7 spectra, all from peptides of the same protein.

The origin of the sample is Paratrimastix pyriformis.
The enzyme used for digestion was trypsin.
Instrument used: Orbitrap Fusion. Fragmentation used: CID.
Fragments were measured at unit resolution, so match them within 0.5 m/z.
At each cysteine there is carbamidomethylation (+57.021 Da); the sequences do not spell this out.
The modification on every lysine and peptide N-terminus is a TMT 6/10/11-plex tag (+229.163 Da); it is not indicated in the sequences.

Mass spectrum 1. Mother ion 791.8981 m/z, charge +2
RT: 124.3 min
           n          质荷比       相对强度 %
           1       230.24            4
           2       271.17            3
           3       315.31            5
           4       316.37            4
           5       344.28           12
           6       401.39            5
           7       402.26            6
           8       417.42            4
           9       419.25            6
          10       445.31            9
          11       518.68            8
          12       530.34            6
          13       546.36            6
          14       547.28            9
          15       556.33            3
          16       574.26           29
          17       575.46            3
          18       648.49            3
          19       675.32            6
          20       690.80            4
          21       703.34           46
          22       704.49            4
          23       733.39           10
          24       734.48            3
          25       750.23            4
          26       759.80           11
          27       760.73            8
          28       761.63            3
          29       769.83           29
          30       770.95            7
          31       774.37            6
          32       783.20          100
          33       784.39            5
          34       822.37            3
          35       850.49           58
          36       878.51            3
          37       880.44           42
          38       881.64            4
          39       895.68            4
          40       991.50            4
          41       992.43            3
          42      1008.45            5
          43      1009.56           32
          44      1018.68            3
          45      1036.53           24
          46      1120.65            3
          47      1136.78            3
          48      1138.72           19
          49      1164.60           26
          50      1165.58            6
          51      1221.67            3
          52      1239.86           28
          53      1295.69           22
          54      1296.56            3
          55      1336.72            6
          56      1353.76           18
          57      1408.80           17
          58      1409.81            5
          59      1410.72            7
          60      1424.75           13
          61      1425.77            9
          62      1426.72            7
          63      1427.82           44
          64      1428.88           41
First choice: NTEEFWQMLR
Confidence: very strong
Peak labels: y3 419.25, y4 547.28, y5 733.39, y6 880.44, y7 1009.56, y8 1138.72, b1 344.28, b2 445.31, b3 574.26, b4 703.34, b5 850.49, b6 1036.53, b7 1164.60, b8 1295.69, b9 1408.80, y2-NH3 271.17, y3-NH3 402.26, y4-NH3 530.34, y7-H2O 991.50, y8-H2O 1120.65, y9-H2O 1221.67, b3-H2O 556.33, b6-H2O 1018.68, a2 417.42, a3 546.36, a4 675.32, precursor-H2O++ 783.20, b4 iso1 704.49, y5 iso1 734.48, b7 iso1 1165.58, b8 iso1 1296.56, b9 iso1 1409.81

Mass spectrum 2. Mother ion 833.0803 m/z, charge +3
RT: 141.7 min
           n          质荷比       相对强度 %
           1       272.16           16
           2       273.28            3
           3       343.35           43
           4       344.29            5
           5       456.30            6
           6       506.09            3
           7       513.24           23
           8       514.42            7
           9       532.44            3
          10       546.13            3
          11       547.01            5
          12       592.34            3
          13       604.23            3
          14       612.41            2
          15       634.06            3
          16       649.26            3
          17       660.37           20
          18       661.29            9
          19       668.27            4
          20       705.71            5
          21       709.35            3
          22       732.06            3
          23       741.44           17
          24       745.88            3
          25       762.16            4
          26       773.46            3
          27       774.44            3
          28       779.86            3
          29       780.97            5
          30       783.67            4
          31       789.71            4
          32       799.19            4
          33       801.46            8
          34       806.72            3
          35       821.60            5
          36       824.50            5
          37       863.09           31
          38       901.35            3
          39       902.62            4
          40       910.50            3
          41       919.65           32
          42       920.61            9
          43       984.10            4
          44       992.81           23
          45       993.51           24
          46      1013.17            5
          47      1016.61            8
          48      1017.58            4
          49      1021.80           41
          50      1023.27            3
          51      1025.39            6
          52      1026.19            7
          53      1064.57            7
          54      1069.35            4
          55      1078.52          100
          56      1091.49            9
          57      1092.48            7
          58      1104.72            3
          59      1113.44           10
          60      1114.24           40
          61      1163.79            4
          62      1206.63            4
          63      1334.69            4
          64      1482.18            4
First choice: QSGM[+15.9949]LDDVDQFDAGLFGIAPR
Confidence: very strong
Peak labels: y2 272.16, y3 343.35, y4 456.30, y5 513.24, y6 660.37, y7 773.46, y10 1016.61, b4 649.26, b8 1091.49, b9 1206.63, b10 1334.69, b11++ 741.44, b14++ 863.09, b15++ 919.65, b16++ 992.81, b17++ 1021.80, b19++ 1113.44, b15-H2O++ 910.50, b16-H2O++ 984.10, y5 iso1 514.42, y6 iso1 661.29, y10 iso1 1017.58, b8 iso1 1092.48

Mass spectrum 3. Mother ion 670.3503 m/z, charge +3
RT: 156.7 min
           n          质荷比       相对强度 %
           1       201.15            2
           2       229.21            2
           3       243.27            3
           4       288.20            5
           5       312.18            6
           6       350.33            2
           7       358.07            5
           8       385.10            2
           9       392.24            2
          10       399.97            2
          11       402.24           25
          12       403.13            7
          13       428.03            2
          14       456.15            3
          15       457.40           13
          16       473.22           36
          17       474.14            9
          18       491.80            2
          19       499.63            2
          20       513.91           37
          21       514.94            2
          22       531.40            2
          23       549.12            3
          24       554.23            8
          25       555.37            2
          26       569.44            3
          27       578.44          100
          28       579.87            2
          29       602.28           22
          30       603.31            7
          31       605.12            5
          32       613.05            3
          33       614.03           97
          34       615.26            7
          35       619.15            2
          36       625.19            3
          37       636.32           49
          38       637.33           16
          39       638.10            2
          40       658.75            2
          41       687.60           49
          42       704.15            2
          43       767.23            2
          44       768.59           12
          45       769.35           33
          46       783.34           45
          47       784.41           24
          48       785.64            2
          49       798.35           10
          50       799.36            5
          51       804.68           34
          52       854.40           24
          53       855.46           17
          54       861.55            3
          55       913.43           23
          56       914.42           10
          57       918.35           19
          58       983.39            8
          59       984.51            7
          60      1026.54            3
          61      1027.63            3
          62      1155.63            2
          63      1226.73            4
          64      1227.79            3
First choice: DWAPVDLEAFYANLR
Confidence: very strong
Peak labels: y2 288.20, y3 402.24, y4 473.22, y5 636.32, y6 783.34, y7 854.40, y8 983.39, b3 602.28, b5 798.35, b6 913.43, b6++ 457.40, b7 1026.54, b7++ 513.91, b8 1155.63, b8++ 578.44, b9++ 614.03, b10++ 687.60, b11++ 769.35, b12++ 804.68, b13++ 861.55, b14++ 918.35, y4-NH3 456.15, b8-H2O++ 569.44, y3 iso1 403.13, y4 iso1 474.14, b3 iso1 603.31, y5 iso1 637.33, y6 iso1 784.41, b5 iso1 799.36, y7 iso1 855.46, b6 iso1 914.42

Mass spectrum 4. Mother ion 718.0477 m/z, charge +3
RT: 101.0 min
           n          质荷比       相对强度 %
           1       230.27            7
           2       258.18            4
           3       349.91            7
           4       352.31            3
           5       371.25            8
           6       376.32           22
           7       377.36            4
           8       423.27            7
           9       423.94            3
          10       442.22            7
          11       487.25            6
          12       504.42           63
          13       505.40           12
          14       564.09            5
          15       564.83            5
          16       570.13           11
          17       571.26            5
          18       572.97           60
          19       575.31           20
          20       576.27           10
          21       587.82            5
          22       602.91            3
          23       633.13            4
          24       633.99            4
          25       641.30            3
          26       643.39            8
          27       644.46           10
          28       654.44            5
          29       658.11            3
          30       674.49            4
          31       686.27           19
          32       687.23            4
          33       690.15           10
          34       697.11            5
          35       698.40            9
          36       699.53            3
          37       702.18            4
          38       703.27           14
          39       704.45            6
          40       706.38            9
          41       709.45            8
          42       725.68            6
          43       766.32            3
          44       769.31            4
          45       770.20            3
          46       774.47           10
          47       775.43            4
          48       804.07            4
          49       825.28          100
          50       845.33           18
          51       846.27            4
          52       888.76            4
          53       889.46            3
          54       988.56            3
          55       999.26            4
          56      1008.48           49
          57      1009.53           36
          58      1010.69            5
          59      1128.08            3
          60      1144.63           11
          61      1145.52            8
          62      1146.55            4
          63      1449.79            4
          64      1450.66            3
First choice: EPNQFYPCLAQAQK
Confidence: very strong
Peak labels: y1 376.32, y2 504.42, y3 575.31, y4 703.27, y4++ 352.31, y5 774.47, y8 1144.63, y8++ 572.97, y9++ 654.44, b3 570.13, b4 698.40, b5 845.33, b6 1008.48, b9++ 690.15, b10 1449.79, b12++ 825.28, y2-NH3 487.25, y4-NH3 686.27, y1 iso1 377.36, y2 iso1 505.40, b3 iso1 571.26, y3 iso1 576.27, y4-NH3 iso1 687.23, b4 iso1 699.53, y4 iso1 704.45, y5 iso1 775.43, b5 iso1 846.27, b6 iso1 1009.53, y8 iso1 1145.52, b10 iso1 1450.66

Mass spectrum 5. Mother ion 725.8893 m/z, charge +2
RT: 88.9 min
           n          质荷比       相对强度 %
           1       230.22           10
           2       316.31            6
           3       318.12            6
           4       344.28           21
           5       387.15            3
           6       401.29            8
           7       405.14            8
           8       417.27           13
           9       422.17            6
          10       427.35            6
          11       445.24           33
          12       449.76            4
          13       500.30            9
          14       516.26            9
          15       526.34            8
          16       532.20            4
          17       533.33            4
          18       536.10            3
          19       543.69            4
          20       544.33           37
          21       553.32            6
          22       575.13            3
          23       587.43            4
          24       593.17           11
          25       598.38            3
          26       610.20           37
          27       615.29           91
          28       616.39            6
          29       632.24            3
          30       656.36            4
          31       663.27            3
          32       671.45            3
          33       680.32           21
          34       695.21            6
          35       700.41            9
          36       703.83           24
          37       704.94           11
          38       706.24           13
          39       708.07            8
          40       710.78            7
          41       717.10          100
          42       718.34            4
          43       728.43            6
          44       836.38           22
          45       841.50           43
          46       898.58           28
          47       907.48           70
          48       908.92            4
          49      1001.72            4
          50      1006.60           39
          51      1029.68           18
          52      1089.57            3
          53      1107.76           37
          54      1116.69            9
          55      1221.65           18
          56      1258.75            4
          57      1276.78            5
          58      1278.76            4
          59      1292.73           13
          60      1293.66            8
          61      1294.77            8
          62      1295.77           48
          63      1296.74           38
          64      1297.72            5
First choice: NTVAIIGMSCR
Confidence: very strong
Peak labels: y3 422.17, y4 553.32, y5 610.20, y7 836.38, y8 907.48, y9 1006.60, y10 1107.76, b1 344.28, b2 445.24, b3 544.33, b4 615.29, b5 728.43, b6 841.50, b7 898.58, b8 1029.68, b9 1116.69, b10 1276.78, y2-NH3 318.12, y3-NH3 405.14, y5-NH3 593.17, y6-NH3 706.24, y10-H2O 1089.57, b2-H2O 427.35, b3-H2O 526.34, b4-NH3 598.38, b10-H2O 1258.75, a1 316.31, a2 417.27, a3 516.26, a4 587.43, precursor-H2O++ 717.10, b4 iso1 616.39

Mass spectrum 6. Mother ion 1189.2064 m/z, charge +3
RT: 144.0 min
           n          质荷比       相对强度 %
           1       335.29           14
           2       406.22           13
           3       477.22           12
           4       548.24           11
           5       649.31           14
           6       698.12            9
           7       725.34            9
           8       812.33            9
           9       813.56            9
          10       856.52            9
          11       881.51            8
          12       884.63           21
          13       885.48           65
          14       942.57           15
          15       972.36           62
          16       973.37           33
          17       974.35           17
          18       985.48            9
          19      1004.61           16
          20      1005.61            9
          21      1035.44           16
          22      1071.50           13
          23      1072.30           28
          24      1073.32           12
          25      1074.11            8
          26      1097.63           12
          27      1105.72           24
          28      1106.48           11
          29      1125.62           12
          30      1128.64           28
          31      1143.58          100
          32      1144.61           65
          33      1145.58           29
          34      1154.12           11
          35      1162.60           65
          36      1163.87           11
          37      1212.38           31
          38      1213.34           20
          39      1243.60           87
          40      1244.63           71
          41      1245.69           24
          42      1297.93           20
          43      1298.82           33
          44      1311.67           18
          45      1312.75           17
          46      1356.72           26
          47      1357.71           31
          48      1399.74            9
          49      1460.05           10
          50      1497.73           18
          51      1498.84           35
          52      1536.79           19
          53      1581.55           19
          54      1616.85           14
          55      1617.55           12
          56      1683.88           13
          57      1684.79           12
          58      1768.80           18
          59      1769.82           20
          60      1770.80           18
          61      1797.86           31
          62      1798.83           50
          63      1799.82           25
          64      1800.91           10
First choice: YQGFMESAPASVDANPEWLGDVCYTAAACR
Confidence: very strong
Peak labels: y2 335.29, y3 406.22, y4 477.22, y5 548.24, y6 649.31, y7 812.33, y8 972.36, y9 1071.50, y11 1243.60, y12 1356.72, y15 1768.80, y18++ 1035.44, y21++ 1163.87, y22++ 1212.38, b4 725.34, b5 856.52, b6 985.48, b8 1143.58, b10 1311.67, b12 1497.73, b14 1683.88, b15 1797.86, b18++ 1105.72, b22++ 1297.93, b8-H2O 1125.62, y8 iso1 973.37, b8 iso1 1144.61, y11 iso1 1244.63, b10 iso1 1312.75, b14 iso1 1684.79, y15 iso1 1769.82

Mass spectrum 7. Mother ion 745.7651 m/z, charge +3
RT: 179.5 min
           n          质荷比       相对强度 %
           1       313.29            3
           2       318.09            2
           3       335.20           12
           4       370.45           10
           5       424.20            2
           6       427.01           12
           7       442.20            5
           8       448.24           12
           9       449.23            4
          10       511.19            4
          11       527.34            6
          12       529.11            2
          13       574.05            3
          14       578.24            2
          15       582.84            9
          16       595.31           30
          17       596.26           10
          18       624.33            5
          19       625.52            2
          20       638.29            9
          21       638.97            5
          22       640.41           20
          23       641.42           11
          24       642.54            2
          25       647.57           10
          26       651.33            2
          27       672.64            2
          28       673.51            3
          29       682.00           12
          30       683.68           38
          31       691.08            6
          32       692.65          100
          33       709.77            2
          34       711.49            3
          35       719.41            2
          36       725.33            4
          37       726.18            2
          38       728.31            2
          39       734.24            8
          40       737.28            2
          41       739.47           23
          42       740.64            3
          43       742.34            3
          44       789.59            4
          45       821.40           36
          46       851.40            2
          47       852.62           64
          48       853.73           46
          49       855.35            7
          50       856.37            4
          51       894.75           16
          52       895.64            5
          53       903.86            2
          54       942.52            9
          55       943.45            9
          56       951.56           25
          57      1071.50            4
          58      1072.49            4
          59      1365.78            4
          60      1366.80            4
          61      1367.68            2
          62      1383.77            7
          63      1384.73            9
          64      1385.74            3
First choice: IALIVLPNTESLFFICR
Confidence: very strong
Peak labels: y2 335.20, y3 448.24, y4 595.31, y5 742.34, y7 942.52, y8 1071.50, y11 1383.77, y11++ 692.65, b3 527.34, b4 640.41, b5 739.47, b5++ 370.45, b6 852.62, b6++ 427.01, b9++ 582.84, b10++ 647.57, b11++ 691.08, b13++ 821.40, b14++ 894.75, b15++ 951.56, y2-NH3 318.09, y5-NH3 725.33, y13-H2O++ 789.59, b9-H2O++ 574.05, b10-H2O++ 638.29, b11-H2O++ 682.00, a5 711.49, y3 iso1 449.23, y4 iso1 596.26, b4 iso1 641.42, y5-NH3 iso1 726.18, b5 iso1 740.64

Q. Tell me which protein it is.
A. Narbonolide/10-deoxymethynolide synthase PikA1 (PAPYR_8948, A0ABQ8U9J5).